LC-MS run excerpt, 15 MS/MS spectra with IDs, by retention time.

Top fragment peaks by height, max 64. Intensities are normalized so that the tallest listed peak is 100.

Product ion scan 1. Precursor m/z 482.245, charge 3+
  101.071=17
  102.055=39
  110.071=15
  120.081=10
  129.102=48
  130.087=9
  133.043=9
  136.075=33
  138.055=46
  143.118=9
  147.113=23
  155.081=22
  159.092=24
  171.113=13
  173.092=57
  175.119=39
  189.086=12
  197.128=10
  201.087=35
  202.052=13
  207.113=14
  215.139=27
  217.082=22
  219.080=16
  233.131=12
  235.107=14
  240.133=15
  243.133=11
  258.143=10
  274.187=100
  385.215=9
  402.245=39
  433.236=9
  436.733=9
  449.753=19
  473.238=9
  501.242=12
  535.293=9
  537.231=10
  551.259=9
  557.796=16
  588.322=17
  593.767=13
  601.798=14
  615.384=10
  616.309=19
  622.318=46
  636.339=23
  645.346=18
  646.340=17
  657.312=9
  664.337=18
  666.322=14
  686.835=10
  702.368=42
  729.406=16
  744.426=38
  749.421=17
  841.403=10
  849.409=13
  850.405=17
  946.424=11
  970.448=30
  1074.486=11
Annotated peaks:
175.119  y1 +R
274.187  y2 +V
402.245  y3 +Q
588.322  y4 +W
645.346  y5 +G
702.368  y6 +G
1074.486  y9 +QDE
601.798  y10^2 +K
666.322  y11^2 +E
243.133  b2 +LE
385.215  y3-NH3
657.312  y11-H2O^2
215.139  a2
101.071  imm Q
102.055  imm E
159.092  imm W
Top candidate: LEKQDEGGWQVR
Confidence: 99%
Other contenders: none found

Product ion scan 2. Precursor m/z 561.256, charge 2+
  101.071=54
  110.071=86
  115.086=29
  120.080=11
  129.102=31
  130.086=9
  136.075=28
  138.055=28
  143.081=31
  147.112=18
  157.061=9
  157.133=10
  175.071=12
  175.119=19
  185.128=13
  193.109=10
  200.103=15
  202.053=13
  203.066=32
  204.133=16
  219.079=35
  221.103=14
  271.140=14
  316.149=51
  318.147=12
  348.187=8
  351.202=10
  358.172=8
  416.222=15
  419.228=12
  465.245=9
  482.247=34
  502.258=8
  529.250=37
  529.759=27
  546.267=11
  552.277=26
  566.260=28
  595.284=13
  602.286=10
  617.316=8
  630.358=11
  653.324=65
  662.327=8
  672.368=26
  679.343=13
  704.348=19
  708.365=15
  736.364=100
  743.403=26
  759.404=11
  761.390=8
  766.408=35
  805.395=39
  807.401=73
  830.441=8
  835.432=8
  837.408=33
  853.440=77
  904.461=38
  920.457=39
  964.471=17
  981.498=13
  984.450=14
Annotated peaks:
175.119  y1 +R
595.284  y5
708.365  y6 +I
837.408  y7 +E
984.450  y8 +M[+15.9949]
221.103  b2-CH4SO
110.071  imm H
120.080  imm F
Top candidate: HM[+15.9949]EIGESFR
Confidence: 90%
Other contenders: none found
Probable co-eluting peptide: SDLAGIM[+15.9949]ASNK (2+), giving y1 147.112, b2 203.066, b3 316.149, y3 348.187, y4 419.228, y5 566.260, y6 679.343, y7 736.364, y8 807.401

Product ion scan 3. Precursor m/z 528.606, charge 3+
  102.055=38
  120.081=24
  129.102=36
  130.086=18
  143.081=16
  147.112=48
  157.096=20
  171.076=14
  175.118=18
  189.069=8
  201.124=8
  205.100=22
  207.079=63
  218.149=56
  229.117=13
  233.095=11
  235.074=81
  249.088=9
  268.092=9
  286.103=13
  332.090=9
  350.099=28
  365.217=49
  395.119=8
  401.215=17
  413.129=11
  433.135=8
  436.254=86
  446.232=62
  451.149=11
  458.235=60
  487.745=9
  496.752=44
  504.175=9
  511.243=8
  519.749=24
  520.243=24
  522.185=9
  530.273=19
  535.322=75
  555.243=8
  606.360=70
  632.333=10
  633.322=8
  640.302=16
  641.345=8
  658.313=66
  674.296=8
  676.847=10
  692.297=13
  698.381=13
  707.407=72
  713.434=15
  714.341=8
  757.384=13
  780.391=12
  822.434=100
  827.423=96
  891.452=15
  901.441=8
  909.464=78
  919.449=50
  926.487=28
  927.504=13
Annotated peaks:
175.118  y1 +R
401.215  y3 +PE
458.235  y4 +G
658.313  y6 +EA
757.384  y7 +V
698.381  b6
827.423  b7 +E
926.487  b8 +V
640.302  y6-H2O
909.464  b8-NH3
102.055  imm E
Top candidate: IERELGEVEAGPER
Confidence: 90%
Other contenders: none found
Probable co-eluting peptide: M[+15.9949]SDTAVAFAK (2+), giving y1 147.112, y2 218.149, b2 235.074, b3 350.099, y3 365.217, y4 436.254, b4 451.149, b5 522.185, y5 535.322, y6 606.360, y7 707.407, y8 822.434

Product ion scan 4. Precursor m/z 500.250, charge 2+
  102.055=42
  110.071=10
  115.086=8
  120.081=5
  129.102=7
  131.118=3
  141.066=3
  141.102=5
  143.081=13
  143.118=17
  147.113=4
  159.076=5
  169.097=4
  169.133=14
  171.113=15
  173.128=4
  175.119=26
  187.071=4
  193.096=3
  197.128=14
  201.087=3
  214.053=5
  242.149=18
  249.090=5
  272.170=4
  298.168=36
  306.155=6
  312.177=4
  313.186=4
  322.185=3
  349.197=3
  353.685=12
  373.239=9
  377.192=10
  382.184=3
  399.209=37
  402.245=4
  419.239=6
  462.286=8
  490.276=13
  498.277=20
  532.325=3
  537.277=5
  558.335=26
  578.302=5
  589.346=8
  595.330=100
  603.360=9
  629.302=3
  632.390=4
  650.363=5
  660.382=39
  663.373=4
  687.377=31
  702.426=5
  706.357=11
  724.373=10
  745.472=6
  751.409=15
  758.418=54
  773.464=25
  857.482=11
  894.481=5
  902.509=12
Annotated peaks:
175.119  y1 +R
322.185  y2 +F
537.277  y4 +QS
650.363  y5 +L
751.409  y6 +T
249.090  b2 +TM[+15.9949]
120.081  imm F
Top candidate: TM[+15.9949]TLQSFR
Confidence: 90%
Other contenders: none found
Probable co-eluting peptide: AAVAEGVNLR (2+), giving b2 143.081, b3 242.149, b4 313.186, y3 402.245, y5 558.335, y6 687.377, y7 758.418, y8 857.482

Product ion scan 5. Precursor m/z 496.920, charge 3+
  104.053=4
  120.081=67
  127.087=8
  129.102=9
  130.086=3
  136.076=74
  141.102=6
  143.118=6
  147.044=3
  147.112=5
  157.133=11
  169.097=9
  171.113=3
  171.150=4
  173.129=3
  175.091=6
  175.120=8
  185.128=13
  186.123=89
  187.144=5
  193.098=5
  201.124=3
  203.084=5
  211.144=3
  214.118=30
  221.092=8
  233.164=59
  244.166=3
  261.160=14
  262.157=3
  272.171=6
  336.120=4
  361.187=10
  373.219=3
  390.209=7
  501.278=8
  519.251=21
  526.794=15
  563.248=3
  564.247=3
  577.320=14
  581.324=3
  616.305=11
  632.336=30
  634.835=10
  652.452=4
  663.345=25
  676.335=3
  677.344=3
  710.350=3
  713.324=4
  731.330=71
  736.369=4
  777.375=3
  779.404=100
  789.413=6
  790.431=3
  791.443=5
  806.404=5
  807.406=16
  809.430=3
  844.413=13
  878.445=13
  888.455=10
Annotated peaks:
175.120  y1 +R
526.794  y9^2
577.320  y10^2 +T
634.835  y11^2 +D
663.345  y12^2 +G
221.092  b2 +YG
336.120  b3 +D
203.084  b2-H2O
193.098  a2
136.076  imm Y
Top candidate: YGDTPEVERPLGR
Confidence: 90%
Other contenders: none found
Probable co-eluting peptide: NVFIEQSR (2+), giving b2 214.118, b3 361.187, y3 390.209, y4 519.251, y5 632.336, y6 779.404

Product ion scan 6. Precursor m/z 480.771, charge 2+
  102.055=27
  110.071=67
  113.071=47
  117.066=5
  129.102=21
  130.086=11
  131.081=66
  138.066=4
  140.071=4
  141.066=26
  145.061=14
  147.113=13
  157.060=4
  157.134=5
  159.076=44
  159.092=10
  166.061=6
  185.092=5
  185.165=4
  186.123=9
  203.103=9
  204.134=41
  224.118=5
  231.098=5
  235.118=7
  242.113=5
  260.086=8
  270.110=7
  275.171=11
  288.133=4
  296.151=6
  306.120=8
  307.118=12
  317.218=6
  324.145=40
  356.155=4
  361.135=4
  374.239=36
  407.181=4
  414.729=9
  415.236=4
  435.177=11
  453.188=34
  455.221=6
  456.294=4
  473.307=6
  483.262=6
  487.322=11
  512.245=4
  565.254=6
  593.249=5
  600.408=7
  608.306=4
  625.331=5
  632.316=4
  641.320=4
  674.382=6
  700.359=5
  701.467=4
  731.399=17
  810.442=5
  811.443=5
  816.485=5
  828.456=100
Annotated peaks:
147.113  y1 +K
204.134  y2 +G
275.171  y3 +A
374.239  y4 +V
487.322  y5 +I
600.408  y6 +L
816.485  y8 +DT
145.061  b2 +SG
260.086  b3 +D
361.135  b4 +T
129.102  y1-H2O
130.086  y1-NH3
186.123  y2-H2O
117.066  a2
Top candidate: SGDTLIVAGK
Confidence: 99%
Other contenders: none found
Probable co-eluting peptide: GTEWHPGSNVGLGK (3+), giving b2 159.076, y3 317.218, y5 473.307, y7 674.382, y8 731.399, y9 828.456

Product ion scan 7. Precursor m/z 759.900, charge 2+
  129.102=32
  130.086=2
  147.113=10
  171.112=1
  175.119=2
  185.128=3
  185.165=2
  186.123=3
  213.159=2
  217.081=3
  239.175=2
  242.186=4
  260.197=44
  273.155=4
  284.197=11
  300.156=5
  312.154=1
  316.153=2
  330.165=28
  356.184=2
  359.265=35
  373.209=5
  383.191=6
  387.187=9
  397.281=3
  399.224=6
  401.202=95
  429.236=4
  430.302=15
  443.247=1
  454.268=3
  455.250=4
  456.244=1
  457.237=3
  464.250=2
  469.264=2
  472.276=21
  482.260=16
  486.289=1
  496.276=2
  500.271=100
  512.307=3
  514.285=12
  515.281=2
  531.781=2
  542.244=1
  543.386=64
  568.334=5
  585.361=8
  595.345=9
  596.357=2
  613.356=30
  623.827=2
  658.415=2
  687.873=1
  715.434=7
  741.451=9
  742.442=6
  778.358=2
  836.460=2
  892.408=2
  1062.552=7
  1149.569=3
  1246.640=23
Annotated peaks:
175.119  y1 +R
836.460  y8
1062.552  y10 +PE
531.781  y10^2
1149.569  y11 +S
1246.640  y12 +P
623.827  y12^2
687.873  y13^2 +K
273.155  b3 +SGK
457.237  b5 +PS
Top candidate: SGKPSPEGYLLGASR
Confidence: 90%
Other contenders: none found

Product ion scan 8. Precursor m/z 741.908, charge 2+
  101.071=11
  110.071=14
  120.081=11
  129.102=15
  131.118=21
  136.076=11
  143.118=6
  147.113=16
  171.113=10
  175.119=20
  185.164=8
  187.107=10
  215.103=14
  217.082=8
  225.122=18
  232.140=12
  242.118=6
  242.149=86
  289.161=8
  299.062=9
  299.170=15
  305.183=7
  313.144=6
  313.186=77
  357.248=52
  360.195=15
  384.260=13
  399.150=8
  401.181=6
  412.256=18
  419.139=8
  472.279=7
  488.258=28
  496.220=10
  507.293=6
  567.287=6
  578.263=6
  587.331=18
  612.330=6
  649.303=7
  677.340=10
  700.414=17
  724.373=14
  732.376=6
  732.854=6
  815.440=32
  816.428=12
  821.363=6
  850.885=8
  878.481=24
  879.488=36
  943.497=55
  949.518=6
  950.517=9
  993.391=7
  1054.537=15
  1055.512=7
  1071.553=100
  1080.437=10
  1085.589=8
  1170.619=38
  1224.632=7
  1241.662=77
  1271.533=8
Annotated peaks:
175.119  y1 +R
289.161  y2 +N
360.195  y3 +A
488.258  y4 +Q
587.331  y5 +V
700.414  y6 +L
815.440  y7 +D
943.497  y8 +Q
1071.553  y9 +Q
1170.619  y10 +V
1241.662  y11 +A
242.149  b2 +LQ
313.186  b3 +A
412.256  b4 +V
1054.537  y9-NH3
1224.632  y11-NH3
612.330  y11-H2O^2
225.122  b2-NH3
878.481  b8-H2O
384.260  a4
143.118  internal AV-CO
171.113  internal AV
299.170  internal QAV
101.071  imm Q
Top candidate: LQAVQQDLVQANR
Confidence: 99%
Other contenders: none found

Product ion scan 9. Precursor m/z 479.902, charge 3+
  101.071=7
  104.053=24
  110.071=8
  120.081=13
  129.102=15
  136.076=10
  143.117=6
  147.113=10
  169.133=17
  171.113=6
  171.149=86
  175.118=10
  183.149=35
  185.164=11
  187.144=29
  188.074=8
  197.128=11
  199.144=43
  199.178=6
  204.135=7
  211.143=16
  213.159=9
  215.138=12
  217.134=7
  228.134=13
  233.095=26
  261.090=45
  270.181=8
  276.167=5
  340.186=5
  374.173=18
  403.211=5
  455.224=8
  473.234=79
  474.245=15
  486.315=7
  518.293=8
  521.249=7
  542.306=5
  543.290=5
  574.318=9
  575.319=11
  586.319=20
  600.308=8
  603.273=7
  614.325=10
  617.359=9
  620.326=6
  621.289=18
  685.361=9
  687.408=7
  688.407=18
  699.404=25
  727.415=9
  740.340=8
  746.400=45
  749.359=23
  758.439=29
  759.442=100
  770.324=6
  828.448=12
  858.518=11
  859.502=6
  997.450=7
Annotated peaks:
175.118  y1 +R
403.211  y3 +PM
474.245  y4 +A
997.450  y9
621.289  y11^2 +PF
197.128  b2 +VP
276.167  b3-H2O
169.133  a2
104.053  imm M
110.071  imm H
120.081  imm F
Top candidate: VPPFDAAHEAPMR
Confidence: 90%
Other contenders: none found
Probable co-eluting peptide: MEIIPGDGK (2+), giving y1 147.113, y2 204.135, b2 261.090, b3 374.173, y5 473.234, y6 586.319, y7 699.404, y8 828.448

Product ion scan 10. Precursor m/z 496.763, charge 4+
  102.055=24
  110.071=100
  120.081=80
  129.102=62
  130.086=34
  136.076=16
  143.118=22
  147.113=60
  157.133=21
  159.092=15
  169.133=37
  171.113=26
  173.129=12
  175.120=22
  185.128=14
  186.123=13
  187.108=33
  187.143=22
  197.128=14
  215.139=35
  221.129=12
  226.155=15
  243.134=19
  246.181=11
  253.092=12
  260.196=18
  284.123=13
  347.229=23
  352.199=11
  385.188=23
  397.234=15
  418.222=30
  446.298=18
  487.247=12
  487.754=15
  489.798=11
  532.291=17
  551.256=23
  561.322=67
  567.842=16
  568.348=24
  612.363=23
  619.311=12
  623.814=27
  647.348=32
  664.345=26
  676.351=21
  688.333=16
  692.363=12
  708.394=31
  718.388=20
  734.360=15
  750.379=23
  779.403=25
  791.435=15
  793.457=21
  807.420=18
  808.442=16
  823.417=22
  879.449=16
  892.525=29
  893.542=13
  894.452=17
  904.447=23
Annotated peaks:
147.113  y1 +K
260.196  y2 +L
676.351  y6
904.447  y8 +PM
532.291  b4
718.388  b6 +VS
129.102  y1-H2O
130.086  y1-NH3
102.055  imm E
110.071  imm H
120.081  imm F
Top candidate: LRFDVSHPKPMSAEELK
Confidence: 90%
Other contenders: none found

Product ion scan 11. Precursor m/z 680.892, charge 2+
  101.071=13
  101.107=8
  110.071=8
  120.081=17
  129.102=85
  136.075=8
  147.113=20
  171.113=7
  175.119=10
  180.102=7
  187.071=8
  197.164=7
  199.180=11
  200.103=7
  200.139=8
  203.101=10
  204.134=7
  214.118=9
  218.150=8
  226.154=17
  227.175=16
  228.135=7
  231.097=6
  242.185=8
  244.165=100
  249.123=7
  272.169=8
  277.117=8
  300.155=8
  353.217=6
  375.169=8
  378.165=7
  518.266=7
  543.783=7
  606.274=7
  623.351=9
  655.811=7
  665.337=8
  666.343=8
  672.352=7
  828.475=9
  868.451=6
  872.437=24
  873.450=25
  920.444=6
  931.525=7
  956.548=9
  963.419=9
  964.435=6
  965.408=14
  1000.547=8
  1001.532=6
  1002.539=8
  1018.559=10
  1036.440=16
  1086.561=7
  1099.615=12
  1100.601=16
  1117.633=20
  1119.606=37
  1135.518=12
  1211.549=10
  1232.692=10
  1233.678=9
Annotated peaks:
147.113  y1 +K
244.165  y2 +P
828.475  y8
956.548  y9 +Q
1119.606  y10 +Y
1232.692  y11 +I
242.185  b2 +KI
931.525  b8
1018.559  b9 +S
1117.633  b10 +V
129.102  y1-H2O
226.154  y2-H2O
1000.547  b9-H2O
1001.532  b9-NH3
1099.615  b10-H2O
1100.601  b10-NH3
101.107  a1
101.071  imm Q
136.075  imm Y
1002.539  b9-NH3+i
Top candidate: KIYQDLGLSVPK
Confidence: 99%
Other contenders: none found

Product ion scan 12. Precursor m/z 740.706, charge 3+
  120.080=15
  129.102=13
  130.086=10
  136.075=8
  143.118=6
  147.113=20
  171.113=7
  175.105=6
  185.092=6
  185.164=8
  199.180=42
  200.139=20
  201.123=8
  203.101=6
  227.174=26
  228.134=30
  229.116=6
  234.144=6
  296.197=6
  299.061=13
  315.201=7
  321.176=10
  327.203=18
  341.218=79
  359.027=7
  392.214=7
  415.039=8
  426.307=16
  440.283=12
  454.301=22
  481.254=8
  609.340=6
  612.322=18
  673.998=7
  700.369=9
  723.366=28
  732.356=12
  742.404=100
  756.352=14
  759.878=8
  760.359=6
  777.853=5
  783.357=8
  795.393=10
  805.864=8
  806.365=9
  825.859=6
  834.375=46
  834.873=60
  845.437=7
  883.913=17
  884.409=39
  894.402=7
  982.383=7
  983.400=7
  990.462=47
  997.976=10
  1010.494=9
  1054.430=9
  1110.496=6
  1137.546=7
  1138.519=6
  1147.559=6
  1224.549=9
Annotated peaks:
147.113  y1 +K
234.144  y2 +S
321.176  y3 +S
392.214  y4 +A
756.352  y8
990.462  y10 +PH
1137.546  y11 +F
1224.549  y12 +S
805.864  y17^2
834.375  y18^2 +G
883.913  y19^2 +V
227.174  b2 +II
341.218  b3 +N
454.301  b4 +L
129.102  y1-H2O
130.086  y1-NH3
825.859  y18-NH3^2
199.180  a2
426.307  a4
327.203  internal NLV
120.080  imm F
136.075  imm Y
806.365  y17^2+i
834.873  y18^2+i
Top candidate: IINLVGGGTGNSFPHGSGYASSK
Confidence: 99%
Other contenders: none found

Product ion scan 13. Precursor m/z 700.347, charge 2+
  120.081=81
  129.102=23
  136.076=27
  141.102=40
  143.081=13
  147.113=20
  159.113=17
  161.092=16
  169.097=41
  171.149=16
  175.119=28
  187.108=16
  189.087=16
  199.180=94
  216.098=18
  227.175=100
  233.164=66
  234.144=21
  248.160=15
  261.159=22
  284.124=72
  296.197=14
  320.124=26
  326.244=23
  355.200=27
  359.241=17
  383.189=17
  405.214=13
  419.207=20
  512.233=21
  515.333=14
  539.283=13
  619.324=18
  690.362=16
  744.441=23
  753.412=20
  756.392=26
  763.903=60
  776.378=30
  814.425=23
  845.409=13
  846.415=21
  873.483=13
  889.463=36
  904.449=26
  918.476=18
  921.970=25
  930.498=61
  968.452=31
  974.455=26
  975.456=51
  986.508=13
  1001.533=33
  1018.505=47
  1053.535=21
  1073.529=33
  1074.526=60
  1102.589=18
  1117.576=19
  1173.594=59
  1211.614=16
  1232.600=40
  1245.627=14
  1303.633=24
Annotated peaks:
147.113  y1 +K
234.144  y2 +S
539.283  y5 +ASF
753.412  y7 +TI
1053.535  y10 +GGW
1211.614  y12 +GT
189.087  b2 +ST
129.102  y1-H2O
161.092  a2
120.081  imm F
Top candidate: STGTGGWTIASFSK
Confidence: 90%
Other contenders: none found
Probable co-eluting peptide: FDGIDYATVPM[+15.9949]R (2+), giving y1 175.119, b3 320.124, y3 419.207, y5 619.324, y6 690.362, y8 968.452

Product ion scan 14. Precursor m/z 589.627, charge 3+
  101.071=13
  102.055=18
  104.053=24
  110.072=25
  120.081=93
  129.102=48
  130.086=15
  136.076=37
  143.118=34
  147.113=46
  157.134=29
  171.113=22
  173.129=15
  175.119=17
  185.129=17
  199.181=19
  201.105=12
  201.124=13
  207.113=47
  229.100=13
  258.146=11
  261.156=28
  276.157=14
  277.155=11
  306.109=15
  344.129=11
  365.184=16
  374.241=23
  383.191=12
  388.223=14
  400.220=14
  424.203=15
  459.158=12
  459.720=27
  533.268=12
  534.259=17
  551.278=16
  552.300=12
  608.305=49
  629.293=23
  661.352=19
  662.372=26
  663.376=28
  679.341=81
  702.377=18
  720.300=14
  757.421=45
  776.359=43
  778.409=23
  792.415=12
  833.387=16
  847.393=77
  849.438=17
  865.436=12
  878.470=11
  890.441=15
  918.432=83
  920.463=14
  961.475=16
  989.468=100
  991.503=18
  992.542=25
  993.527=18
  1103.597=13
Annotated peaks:
175.119  y1 +R
778.409  y6
849.438  y7 +A
920.463  y8 +A
201.124  b2 +TV
847.393  b8
918.432  b9 +A
989.468  b10 +A
173.129  a2
890.441  a9
961.475  a10
102.055  imm E
104.053  imm M
Top candidate: TVC[+57.0215]LNSATAAMEMVLR
Confidence: 90%
Other contenders: none found

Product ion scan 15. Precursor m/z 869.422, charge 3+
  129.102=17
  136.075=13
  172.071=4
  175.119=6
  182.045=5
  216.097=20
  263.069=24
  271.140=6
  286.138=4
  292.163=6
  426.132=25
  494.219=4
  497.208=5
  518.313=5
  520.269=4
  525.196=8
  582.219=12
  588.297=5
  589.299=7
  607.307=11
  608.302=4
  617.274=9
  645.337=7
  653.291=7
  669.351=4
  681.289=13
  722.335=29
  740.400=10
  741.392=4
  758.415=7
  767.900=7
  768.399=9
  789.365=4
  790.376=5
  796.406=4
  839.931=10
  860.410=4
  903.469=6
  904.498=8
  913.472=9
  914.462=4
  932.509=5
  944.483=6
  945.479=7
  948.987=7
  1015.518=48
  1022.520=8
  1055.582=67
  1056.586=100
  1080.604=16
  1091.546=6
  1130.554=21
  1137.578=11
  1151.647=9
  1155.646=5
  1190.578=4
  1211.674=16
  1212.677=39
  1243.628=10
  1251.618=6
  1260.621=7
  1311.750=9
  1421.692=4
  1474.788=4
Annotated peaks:
175.119  y1 +R
740.400  y7
903.469  y8 +Y
1137.578  y10 +PH
1251.618  y11 +N
767.900  y14^2 +LGI
796.406  y15^2 +G
839.931  y16^2 +S
913.472  y17^2 +F
948.987  y18^2 +A
1022.520  y19^2 +F
1130.554  y21^2 +SE
216.097  b2 +TN
136.075  imm Y
768.399  y14^2+i
Top candidate: TNMSEFAFSGLGINPHYGTPVNPR
Confidence: 99%
Other contenders: none found
Probable co-eluting peptide: DM[+15.9949]YVGVPTVIGAGGVER (2+), giving b2 263.069, b3 426.132, b4 525.196, b5 582.219, b6 681.289, y8 758.415, y11 1055.582, b10 1091.546, y13 1211.674

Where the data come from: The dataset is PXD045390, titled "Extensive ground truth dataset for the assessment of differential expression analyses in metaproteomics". Protein digestion was performed with trypsin. MS/MS on Orbitrap Exploris 480, fragmentation by HCD.